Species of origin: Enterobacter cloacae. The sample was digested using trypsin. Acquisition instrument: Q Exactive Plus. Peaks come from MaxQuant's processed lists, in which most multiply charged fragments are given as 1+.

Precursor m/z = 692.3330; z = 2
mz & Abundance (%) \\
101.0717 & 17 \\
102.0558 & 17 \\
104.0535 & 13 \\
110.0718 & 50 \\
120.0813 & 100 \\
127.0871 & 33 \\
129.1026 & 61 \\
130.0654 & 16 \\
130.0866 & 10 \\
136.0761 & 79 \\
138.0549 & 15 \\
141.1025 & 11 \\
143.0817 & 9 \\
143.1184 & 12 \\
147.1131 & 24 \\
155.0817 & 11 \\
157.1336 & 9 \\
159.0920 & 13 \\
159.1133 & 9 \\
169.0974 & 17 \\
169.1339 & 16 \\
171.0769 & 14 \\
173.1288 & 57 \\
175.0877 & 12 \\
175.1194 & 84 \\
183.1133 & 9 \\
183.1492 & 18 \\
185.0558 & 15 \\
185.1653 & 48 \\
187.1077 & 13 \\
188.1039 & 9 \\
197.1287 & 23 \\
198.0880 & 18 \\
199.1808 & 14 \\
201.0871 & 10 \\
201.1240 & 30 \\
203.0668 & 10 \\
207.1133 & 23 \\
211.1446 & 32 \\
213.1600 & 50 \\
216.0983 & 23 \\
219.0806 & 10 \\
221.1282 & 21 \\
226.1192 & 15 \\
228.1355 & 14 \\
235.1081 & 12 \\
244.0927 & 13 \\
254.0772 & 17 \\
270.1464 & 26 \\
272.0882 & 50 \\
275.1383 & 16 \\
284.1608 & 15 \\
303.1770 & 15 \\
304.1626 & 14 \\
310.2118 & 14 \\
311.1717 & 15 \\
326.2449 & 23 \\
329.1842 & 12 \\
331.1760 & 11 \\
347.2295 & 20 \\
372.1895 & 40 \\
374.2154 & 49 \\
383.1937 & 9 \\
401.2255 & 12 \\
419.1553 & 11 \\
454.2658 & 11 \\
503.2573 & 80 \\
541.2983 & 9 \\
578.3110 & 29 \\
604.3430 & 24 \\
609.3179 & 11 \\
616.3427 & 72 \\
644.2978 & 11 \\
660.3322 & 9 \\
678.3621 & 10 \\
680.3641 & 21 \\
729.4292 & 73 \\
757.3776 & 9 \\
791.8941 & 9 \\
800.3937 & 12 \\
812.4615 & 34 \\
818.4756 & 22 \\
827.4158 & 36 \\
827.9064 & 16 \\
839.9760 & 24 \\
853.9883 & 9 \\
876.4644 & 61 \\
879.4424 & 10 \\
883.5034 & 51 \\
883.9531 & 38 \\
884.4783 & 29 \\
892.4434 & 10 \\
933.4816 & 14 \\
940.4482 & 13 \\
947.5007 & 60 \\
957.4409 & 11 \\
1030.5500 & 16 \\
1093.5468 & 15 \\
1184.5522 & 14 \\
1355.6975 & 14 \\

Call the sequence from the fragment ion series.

The precursor's neutral mass is 1382.651 Da, given m/z 692.3330 and charge 2+.

From a start of water plus a proton (19.018), the y ions read from the C-terminal end:
y1 175.1194: +156.1016 = R
y2 303.1770: +128.0576 = Q
y3 374.2154: +71.0384 = A
y4 503.2573: +129.0419 = E
y5 616.3427: +113.0854 = L/I
y6 729.4292: +113.0865 = L/I
y7 876.4644: +147.0352 = M(+15.99)
y8 947.5007: +71.0363 = A
From the final y ion to the whole peptide (MH+): 436.16 = residues not identified by this step

What the steps support is (436.16 Da)AM[+15.9949]LLEAQR; they leave the rest open. L = Leu or Ile.

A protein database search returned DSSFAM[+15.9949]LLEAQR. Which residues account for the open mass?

The gap of 436.16 is DSSF, calculated 436.159.
Peptide mass: 1382.650 Da (calculated).

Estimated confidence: 99%
Labelled peaks: 175.1194 (y1), 303.1770 (y2), 374.2154 (y3), 503.2573 (y4), 616.3427 (y5), 729.4292 (y6), 876.4644 (y7), 947.5007 (y8), 203.0668 (b2), 812.4615 (y7-CH4SO), 883.5034 (y8-CH4SO), 185.0558 (b2-H2O), 272.0882 (b3-H2O), 419.1553 (b4-H2O), 660.3322 (precursor-CH4SO²⁺), 101.0717 (immonium Q), 102.0558 (immonium E), 104.0535 (immonium M), 120.0813 (immonium F)